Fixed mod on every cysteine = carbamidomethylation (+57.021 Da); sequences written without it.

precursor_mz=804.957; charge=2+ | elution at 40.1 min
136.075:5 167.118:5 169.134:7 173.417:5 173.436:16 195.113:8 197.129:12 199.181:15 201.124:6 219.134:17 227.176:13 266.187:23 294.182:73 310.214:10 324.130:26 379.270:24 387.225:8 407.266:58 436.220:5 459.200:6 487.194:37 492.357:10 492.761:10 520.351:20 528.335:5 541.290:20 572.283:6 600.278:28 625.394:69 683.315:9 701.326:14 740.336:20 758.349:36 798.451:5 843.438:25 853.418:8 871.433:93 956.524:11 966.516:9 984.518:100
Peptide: DAHYLTGLLPPVILS (0.99)
Calculated monoisotopic mass: 1607.8923 Da
Explained intensity: 89%
Bond coverage: 9 of 14
Source protein: NADP-dependent malic enzyme 2 (NADP-ME2, Q9LYG3)
Position in protein: 70-84
Taxon: Arabidopsis thaliana
Neutral mass: 1607.899 Da
Cleavage: one end was not made by the enzyme
Residues whose order the peaks leave open: D1-H3, P11-I13, L14-S15
Marked peaks:
136.075 5 imm Y
167.118 5 int PP-28
169.134 7 int PV-28
173.417 5 unassigned
173.436 16 unassigned
195.113 8 int PP
197.129 12 int PV
199.181 15 int LL-28
201.124 6 y(2)-18
219.134 17 y(2)
227.176 13 int LL
266.187 23 unassigned
294.182 73 int PPV
310.214 10 int PVI
324.130 26 b(3)
379.270 24 unassigned
387.225 8 unassigned
407.266 58 int LPPV
436.220 5 b(8)^2
459.200 6 a(4)
487.194 37 b(4)
492.357 10 unassigned
492.761 10 b(9)^2
520.351 20 int PPVIL
528.335 5 y(5)
541.290 20 b(10)^2
572.283 6 a(5)
600.278 28 b(5)
625.394 69 y(6)
683.315 9 b(6)-18
701.326 14 b(6)
740.336 20 b(7)-18
758.349 36 b(7)
798.451 5 unassigned
843.438 25 a(8)
853.418 8 b(8)-18
871.433 93 b(8)
956.524 11 a(9)
966.516 9 unassigned
984.518 100 b(9)

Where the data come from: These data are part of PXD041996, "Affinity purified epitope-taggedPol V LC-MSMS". The sample derives from Arabidopsis thaliana. Conditions of this sample: strain: T87 cell line; material: cultured cells; genotype: stably expressing 3xFLAG-10xHis-NRPE1 and GFP; extract: anti-FLAG affinity purified Pol V complex; medium: JPL3 medium. Proteins were cut into peptides with trypsin. Mass spectrometer Q Exactive, fragmentation HCD.